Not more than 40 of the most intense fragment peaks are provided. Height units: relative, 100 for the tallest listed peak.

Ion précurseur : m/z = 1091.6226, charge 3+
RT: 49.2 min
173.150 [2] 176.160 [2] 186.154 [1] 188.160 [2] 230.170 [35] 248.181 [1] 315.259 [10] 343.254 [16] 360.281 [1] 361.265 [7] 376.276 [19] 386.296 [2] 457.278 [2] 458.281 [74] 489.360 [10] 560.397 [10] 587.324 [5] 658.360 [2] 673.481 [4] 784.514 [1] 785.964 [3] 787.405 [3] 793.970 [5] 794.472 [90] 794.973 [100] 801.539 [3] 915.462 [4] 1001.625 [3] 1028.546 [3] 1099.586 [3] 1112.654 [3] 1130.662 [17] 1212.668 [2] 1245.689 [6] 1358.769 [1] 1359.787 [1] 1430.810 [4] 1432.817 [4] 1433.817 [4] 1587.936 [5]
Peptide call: [TMT6plex]-NMEQTVK[TMT6plex]DLQLRLDEAEQLALK[TMT6plex] (0.90)
Formula: C134[13C]12H249N34[15N]3O44S; Calculated monoisotopic mass: 3271.8418 Da; Cleavages seen: 9 of 21; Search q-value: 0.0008; Precursor neutral mass: 3271.846 Da
Identified fragments:
376.28,y1
489.36,y2
560.40,y3
673.48,y4
801.54,y5
1001.63,y7
1130.66,y8
1245.69,y9
1358.77,y10
784.51,y5-17
457.28,y6-17^2
1112.65,y8-18
230.17,whole tag

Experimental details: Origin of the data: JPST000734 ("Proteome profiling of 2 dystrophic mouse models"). The sample derives from Mus musculus. Sample conditions: strain: C57BL/6 background; material: tibialis anterior muscle; health: mixed: healthy and Duchenne muscular dystrophy models; multiplexed genotypes: wild type, mdx, mdx52 (3 mice each); fraction: IEF fraction 14. Digest: trypsin. Tandem mass spectra were obtained on Q Exactive by means of HCD fragmentation.